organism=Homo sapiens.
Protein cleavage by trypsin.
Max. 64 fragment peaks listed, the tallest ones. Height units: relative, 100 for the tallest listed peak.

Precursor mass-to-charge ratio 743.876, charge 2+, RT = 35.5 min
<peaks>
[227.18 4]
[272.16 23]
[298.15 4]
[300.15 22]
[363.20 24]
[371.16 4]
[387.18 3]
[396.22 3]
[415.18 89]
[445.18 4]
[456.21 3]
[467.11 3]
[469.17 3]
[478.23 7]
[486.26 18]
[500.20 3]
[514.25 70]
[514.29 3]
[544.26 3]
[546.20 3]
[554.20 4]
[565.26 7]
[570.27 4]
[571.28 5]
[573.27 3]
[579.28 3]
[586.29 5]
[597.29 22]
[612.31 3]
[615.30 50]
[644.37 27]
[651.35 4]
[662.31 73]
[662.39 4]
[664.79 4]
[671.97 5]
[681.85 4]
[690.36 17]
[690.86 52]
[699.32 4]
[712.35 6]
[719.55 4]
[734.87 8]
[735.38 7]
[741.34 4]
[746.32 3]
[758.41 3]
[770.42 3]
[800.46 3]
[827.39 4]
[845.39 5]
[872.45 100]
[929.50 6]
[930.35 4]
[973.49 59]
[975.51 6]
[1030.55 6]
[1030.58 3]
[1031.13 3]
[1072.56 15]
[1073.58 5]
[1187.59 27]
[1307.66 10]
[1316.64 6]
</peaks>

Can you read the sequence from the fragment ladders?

The precursor ion (m/z 743.876, charge 2+) has a neutral mass of 1485.737 Da.

The y series is read from the C-terminus and starts from water plus a proton (19.018):
y? 363.20: +344.18 = unidentified residues
y? 478.23: +115.03 = D
y? 565.26: +87.03 = S
y? 662.31: +97.05 = P
y? 872.45: +210.14 = tentatively L/I + P, order unknown
y? 973.49: +101.04 = T
y? 1072.56: +99.07 = V
y? 1187.59: +115.03 = D
y? 1316.64: +129.05 = E
From the final y ion to the full peptide (MH+): 170.10 = L/I with the terminal +57.02

b-ion series, N-terminus onward, starting at 1.007 (a proton):
b? 300.15: +299.14 = unidentified residues
b? 415.18: +115.03 = D
b? 514.25: +99.07 = V
b? 615.30: +101.05 = T
b? 712.35: +97.05 = P

b 712.35 plus y 662.31 differs from the neutral mass plus two protons by 113.09 = L/I

That gives [Carbamidomethyl]-LEDVTPLPSD(344.18 Da); these steps do not settle the rest. Leu and Ile weigh the same, so both are written L.

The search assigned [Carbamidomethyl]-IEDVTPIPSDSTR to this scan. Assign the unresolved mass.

The gap of 344.18 is STR, calculated 344.181.
Peptide mass: 1485.731 Da (calculated).

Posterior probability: 90%
Ions assigned: a2 272.16, b2 300.15, y3 363.20, a3 387.18, b3 415.18, y4 478.23, a4 486.26, b4 514.25, y5 565.26, b5-18 597.29, b5 615.30, y6 662.31, b6 712.35, prec-18(2+) 734.87, y8 872.45, y9 973.49, y10 1072.56, y11 1187.59, y12 1316.64